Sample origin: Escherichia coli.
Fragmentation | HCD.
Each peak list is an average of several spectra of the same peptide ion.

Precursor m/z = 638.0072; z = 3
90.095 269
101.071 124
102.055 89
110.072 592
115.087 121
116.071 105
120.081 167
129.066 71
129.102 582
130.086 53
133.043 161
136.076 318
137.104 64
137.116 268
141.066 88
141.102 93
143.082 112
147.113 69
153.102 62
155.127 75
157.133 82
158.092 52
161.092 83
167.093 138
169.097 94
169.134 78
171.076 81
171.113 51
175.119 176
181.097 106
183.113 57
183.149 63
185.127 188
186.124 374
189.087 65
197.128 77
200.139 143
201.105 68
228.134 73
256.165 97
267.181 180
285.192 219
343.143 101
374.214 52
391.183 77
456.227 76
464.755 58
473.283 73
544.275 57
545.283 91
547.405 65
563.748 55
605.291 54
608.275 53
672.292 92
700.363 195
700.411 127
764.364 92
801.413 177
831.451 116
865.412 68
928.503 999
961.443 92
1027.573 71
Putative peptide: AAINAPM[+57.0215]QGTAADIIK[+57.0215]R[+57.0215]
Confidence: very low, 35%
Next best: AAINAPM[+57.0215]QGTAAD[+57.0215]IIKR[+57.0215] (very low, 10%); LHQSPTGNDIRSLAGAFK (very low, 5%)
Ions assigned, assuming the first:
101.07,immonium Q
115.09,a2
143.08,b2
256.17,b3